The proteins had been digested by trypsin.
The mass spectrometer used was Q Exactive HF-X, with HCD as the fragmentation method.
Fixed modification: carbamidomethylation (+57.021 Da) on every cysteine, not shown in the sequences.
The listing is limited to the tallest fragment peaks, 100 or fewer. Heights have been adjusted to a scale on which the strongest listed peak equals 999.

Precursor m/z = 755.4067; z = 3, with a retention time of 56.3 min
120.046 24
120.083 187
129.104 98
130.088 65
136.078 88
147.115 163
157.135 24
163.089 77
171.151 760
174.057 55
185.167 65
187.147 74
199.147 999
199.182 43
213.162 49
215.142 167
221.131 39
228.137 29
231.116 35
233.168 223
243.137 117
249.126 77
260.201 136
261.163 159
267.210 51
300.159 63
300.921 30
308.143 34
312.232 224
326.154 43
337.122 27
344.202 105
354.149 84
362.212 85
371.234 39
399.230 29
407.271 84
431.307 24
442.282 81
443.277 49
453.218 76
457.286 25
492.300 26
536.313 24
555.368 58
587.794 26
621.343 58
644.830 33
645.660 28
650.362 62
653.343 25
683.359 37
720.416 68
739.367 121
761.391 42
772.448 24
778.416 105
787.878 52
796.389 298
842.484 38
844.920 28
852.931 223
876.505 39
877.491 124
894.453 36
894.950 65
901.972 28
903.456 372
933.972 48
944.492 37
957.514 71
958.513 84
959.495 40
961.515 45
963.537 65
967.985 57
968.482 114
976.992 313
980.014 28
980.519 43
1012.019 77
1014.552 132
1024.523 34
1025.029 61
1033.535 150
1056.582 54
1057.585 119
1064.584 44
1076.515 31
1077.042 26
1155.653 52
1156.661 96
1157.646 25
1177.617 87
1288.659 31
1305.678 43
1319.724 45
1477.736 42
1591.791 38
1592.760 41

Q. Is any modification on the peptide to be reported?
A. No modifications to list.

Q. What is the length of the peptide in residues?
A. Its length is 19 residues.

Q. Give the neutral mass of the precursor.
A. It comes to 2263.198 Da, via (m/z − 1.00728) × 3.

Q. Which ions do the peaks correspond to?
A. y1 +K 147.12 | y2 +L 260.20 | y3 +F 407.27 | y4 +E 536.31 | y5 +N 650.36 | y6 +Q 778.42 | y7 +V 877.49 | y8 +H 1014.55 | y9 +Y 1177.62 | y10 +Q 1305.68 | y10^2 653.34 | y12 +GD 1477.74 | y12^2 739.37 | y13^2 +N 796.39 | y14^2 +L 852.93 | y15^2 +T 903.46 | y16^2 +F 976.99 | y17^2 +I 1033.54 | b2 +VV 199.15 | b3 +I 312.23 | y1-18 129.10 | y1-17 130.09 | y6-17 761.39 | y10-17 1288.66 | y10-17^2 644.83 | y13-17^2 787.88 | y15-18^2 894.45 | y15-17^2 894.95 | y16-18^2 967.99 | y16-17^2 968.48 | y17-18^2 1024.52 | y17-17^2 1025.03 | a2 171.15 | internal VI-28 185.17 | internal TL-28 187.15 | internal VI 213.16 | internal TL 215.14 | internal FT-28 221.13 | internal LN 228.14 | internal FT-18 231.12 | internal IF-28 233.17 | internal FT 249.13 | internal IF 261.16 | internal IFT-18 344.20 | internal IFT 362.21 | imm. F 120.08 | imm. Y 136.08

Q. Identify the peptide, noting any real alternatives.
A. VVIFTLNGDQYHVQNEFLK - 0.99
Likely also present: IEGVYAM[+15.9949]HGNLTSGVVELFGR (3+, m/z 755.73): b2 243.14 | b3 300.16 | b4 399.23 | y4 492.30 | y5 621.34 | y6 720.42 | y8 876.51 | y9 963.54 | y10 1064.58